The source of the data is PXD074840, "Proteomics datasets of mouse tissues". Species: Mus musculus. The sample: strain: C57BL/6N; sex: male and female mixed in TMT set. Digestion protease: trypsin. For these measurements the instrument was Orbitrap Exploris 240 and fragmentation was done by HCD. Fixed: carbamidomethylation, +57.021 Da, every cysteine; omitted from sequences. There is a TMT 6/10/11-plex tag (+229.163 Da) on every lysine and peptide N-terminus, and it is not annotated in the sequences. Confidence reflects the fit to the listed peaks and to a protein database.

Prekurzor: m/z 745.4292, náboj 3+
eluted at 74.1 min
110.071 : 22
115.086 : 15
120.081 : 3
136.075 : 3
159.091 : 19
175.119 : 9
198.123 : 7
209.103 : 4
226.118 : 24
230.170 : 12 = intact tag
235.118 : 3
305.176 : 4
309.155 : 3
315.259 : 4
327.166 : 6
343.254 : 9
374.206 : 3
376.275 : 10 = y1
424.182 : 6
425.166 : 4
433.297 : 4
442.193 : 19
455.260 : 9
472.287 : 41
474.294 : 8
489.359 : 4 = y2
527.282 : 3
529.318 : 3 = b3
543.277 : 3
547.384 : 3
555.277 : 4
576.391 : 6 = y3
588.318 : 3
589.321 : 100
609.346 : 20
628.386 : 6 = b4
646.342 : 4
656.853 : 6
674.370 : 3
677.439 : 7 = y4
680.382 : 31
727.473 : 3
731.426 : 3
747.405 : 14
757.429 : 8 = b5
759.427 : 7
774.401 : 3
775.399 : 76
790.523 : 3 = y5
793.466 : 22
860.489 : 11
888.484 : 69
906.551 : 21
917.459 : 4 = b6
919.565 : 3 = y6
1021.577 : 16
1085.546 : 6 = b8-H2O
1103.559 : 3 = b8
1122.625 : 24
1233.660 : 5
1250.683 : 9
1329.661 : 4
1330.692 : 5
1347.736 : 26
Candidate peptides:
1) AEVVECVSLVELTSLK (prob. 90%)
Chemical formula: C93[13C]8H174N20[15N]2O31S
Calculated mass: 2233.2645 Da
Matched intensity: 10%
Backbone bonds with an ion: 11 of 15
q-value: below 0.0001
Protein: Adenine phosphoribosyltransferase (Aprt, P08030)
Residues: 148-163
Apparently also in the isolation window: IMDWLPQTDLLAHPSIR (3+, m/z 745.74): 175.119 -> y1, 472.287 -> y4, 474.294 -> b2, 589.321 -> b3, 609.346 -> y5, 680.382 -> y6, 775.399 -> b4, 793.466 -> y7, 888.484 -> b5, 906.551 -> y8, 1021.577 -> y9, 1122.625 -> y10, 1250.683 -> y11, 1329.661 -> b9, 1347.736 -> y12